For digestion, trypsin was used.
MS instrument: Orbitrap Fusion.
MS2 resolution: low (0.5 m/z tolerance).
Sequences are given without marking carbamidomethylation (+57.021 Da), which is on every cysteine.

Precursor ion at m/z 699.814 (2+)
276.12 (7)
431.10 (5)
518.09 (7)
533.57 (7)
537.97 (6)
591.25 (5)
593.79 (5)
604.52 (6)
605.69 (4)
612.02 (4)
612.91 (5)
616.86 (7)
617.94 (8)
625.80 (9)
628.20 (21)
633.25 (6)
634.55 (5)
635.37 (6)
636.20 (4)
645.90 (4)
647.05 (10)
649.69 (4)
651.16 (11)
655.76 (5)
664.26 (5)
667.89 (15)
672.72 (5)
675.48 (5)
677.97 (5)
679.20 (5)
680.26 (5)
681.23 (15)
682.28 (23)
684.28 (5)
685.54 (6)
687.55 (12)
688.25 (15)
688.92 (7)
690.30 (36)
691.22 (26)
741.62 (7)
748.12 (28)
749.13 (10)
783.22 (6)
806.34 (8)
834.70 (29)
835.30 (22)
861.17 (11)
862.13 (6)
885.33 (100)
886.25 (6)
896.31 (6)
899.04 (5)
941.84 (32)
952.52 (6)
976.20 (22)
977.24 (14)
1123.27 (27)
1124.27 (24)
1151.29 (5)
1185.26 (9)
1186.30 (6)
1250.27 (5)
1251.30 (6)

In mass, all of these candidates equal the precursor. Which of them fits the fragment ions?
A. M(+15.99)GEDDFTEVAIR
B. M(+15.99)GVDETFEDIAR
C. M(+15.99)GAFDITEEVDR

C fits best. Count of matched b and y ions: 5 for A, 3 for B and 12 for C.

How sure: very high
Matched peaks:
518.09	y4
647.05	y5
748.12	y6
861.17	y7
431.10	y7^2
976.20	y8
1123.27	y9
1251.30	y11
537.97	b5
651.16	b6
749.13	y6 isotope
862.13	y7 isotope
977.24	y8 isotope